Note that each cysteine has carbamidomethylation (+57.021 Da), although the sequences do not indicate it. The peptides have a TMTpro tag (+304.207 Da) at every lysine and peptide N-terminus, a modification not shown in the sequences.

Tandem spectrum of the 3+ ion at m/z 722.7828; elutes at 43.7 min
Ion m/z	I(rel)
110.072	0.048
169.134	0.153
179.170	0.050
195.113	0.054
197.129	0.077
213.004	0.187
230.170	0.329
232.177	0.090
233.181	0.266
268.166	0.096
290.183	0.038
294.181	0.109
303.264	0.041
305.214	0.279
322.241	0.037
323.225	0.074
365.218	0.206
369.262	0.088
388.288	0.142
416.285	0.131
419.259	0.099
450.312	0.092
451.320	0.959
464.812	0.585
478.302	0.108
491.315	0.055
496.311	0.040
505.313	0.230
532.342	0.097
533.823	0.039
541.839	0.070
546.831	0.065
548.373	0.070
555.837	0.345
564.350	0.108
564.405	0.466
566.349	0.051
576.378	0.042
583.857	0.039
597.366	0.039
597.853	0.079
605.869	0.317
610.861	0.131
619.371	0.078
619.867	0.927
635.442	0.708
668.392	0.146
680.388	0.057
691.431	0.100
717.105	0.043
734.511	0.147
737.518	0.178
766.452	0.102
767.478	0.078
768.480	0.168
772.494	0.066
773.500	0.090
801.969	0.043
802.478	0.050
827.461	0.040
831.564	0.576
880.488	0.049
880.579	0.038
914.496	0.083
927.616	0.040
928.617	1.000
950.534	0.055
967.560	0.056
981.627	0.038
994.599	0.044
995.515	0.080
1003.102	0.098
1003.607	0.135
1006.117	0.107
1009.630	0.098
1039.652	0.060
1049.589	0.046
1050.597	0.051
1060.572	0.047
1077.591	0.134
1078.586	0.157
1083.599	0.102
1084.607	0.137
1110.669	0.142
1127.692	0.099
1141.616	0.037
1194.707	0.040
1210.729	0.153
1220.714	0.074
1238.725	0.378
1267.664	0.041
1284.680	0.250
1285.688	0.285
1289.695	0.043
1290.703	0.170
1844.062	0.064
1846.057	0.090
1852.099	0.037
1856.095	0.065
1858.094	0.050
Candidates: {"KE[Methyl]ETQPPVALK": "75%", "KEE[Methyl]TQPPVALK": "10%"}
The fragments leave the site open.
From protein: SERPINE1 mRNA-binding protein 1 (SERBP1, Q8NC51)
Species: Homo sapiens
Fragment assignments (best match):
ion	m/z
y6	928.617
y1	451.320
b5^2	619.867
y3	635.442
y6^2	464.812
y5	831.564
y2	564.405
b5	1238.725
b4^2	555.837
whole tag	305.214
b3^2	505.313
int PPVA	365.218
b1	737.518
int PV-28	169.134
a5	1210.729
y4	734.511
b6^2	668.392
b4	1110.669
b5-18^2	610.861
y5^2	416.285
int PPV	294.181
int PPVAL	478.302
b8^2	766.452
int PVA	268.166
b1^2	369.262
int PV	197.129
b5-18	1220.714
b4-18^2	546.831
y7-17	1039.652
int PP	195.113
precursor-17^3	717.105
b9^2	801.969
b3-18^2	496.311
b2	880.579
a3	981.627

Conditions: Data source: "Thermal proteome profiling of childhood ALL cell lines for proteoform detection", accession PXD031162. The sample under study is from Homo sapiens. Cells heated 3 min at 8 temperatures (41–63 °C), freeze-thaw lysis, soluble fraction digested with Lys-C/trypsin, TMTpro 16-plex labeled (two cell lines per set), HiRIEF fractionation (pI 3-10), nanoLC C18 on Q Exactive HF, DDA top5 HCD. The sample: material: cells; health: childhood B cell precursor acute lymphoblastic leukemia; extract: soluble protein after heat treatment; fraction: 55. Protease used: trypsin. The instrument in this experiment was Q Exactive HF; ions were fragmented by HCD.